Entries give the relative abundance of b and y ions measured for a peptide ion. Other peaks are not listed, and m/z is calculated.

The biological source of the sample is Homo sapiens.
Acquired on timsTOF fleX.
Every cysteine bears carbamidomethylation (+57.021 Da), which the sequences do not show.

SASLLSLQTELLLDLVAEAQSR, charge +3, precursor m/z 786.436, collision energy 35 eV
246.11	331	b3
359.19	320	b4
390.21	143	y3
437.24	254	y8++
461.25	446	y4
472.28	285	b5
494.76	334	y9++
559.31	244	b6
590.29	460	y5
607.84	265	y11++
661.33	999	y6
664.38	261	y12++
728.90	167	y13++
760.39	362	y7
779.43	303	y14++
800.45	310	b8
843.46	240	y15++
873.48	275	y8
901.50	223	b9
988.51	790	y9
1030.54	45	b10
1101.59	226	y10
1143.63	230	b11
1214.67	202	y11
1256.71	115	b12
1369.79	181	b13
1484.82	52	b14

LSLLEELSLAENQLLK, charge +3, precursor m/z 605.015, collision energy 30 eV
260.20	381	y2
314.21	355	b3
427.29	482	b4
464.78	267	y8++
501.34	276	y4
508.29	399	y9++
556.33	294	b5
615.38	833	y5
685.38	451	b6
744.43	999	y6
798.46	324	b7
815.46	425	y7
885.49	307	b8
928.55	285	y8
998.58	162	b9
1015.58	267	y9
1128.66	127	y10

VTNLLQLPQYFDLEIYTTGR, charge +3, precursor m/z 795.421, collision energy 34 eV
434.24	907	y4
541.33	394	b5
597.30	999	y5
669.39	541	b6
710.38	605	y6
782.48	605	b7
801.89	623	y13++
839.43	247	y7
922.46	825	y15++
952.51	486	y8

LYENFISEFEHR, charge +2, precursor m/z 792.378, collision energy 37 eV
277.15	485	b2
312.18	163	y2
441.22	343	y3
520.24	54	b4
588.29	289	y4
667.31	272	b5
717.33	531	y5
780.39	664	b6
804.36	999	y6
867.42	268	b7
917.45	802	y7
1064.52	226	y8
1178.56	46	y9
1307.60	196	y10

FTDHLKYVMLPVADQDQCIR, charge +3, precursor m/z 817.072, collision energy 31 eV
467.71	443	y7++
502.76	635	b8++
576.29	406	y4
601.29	257	y10++
624.83	205	b10++
657.83	462	y11++
673.35	458	b11++
691.32	341	y5
722.89	303	b12++
758.41	621	b13++
815.92	486	b14++
819.38	999	y6
879.95	434	b15++
934.40	98	y7
937.46	266	b16++
1001.49	411	b17++
1004.52	210	b8
1005.44	322	y8
1081.51	551	b18++
1104.51	187	y9
1138.05	425	b19++
1201.56	201	y10
1248.64	238	b10

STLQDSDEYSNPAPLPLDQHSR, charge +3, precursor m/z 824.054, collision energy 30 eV
426.72	999	y7++
430.23	192	b4
531.79	513	y9++
545.26	500	b5
615.83	325	y11++
632.29	289	b6
716.37	371	y13++
797.90	509	y14++
852.43	270	y7
862.42	344	y15++
919.94	477	y16++
963.45	522	y17++
965.52	160	y8
1020.97	257	y18++
1062.57	202	y9
1085.00	408	y19++
1141.54	225	y20++

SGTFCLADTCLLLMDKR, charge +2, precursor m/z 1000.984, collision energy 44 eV
303.21	999	y2
662.37	759	y5
775.45	250	y6
1226.52	461	b11
1264.64	432	y10
1335.68	538	y11

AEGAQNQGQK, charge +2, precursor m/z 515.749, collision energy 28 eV
258.11	187	b3
329.15	226	b4
457.20	33	b5
571.25	112	b6
702.35	999	y6
773.39	368	y7
830.41	235	y8
959.45	109	y9

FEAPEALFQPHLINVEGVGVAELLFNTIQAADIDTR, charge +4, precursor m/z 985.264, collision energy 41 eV
277.12	515	b2
391.19	484	y3
501.76	999	y9++
504.28	562	y4
690.34	460	y6
761.38	375	y7
889.44	500	y8
1002.52	749	y9
1074.56	773	b20++
1174.60	585	b22++
1217.61	445	y11
1231.14	195	b23++
1477.76	203	y13

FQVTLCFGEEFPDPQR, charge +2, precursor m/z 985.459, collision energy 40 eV
375.20	207	b3
400.23	999	y3
476.25	698	b4
589.33	500	b5
612.31	679	y5
749.37	528	b6
759.38	603	y6
888.42	565	y7
896.43	339	b7
953.45	264	b8
1074.49	584	y9
1082.50	490	b9
1211.54	575	b10
1221.55	254	y10
1381.58	500	y11
1494.67	396	y12
1570.69	500	b13
1595.72	377	y13

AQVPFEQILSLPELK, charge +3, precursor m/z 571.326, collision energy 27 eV
299.17	221	b3
486.29	279	y4
543.29	258	b5
599.38	356	y5
672.34	41	b6
686.41	594	y6
707.40	790	y12++
756.94	385	y13++
799.49	410	y7
800.39	999	b7
912.58	495	y8
913.48	463	b8
1026.56	111	b9
1113.59	188	b10

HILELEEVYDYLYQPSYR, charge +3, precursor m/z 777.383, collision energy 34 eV
425.21	383	y3
432.73	609	b7++
463.74	509	y7++
482.26	478	b8++
493.28	377	b4
522.27	823	y4
545.27	547	y8++
563.79	452	b9++
606.36	308	b5
621.31	377	b10++
650.33	741	y5
684.32	484	y10++
702.84	434	b11++
735.40	383	b6
759.38	415	b12++
813.39	999	y6
840.91	308	b13++
864.45	616	b7
919.44	478	y14++
926.47	396	y7
963.51	609	b8
1040.50	440	y16++
1078.51	170	b17++
1089.54	151	y8
1126.58	396	b9
1204.56	251	y9
1241.60	722	b10
1367.63	195	y10
1404.67	195	b11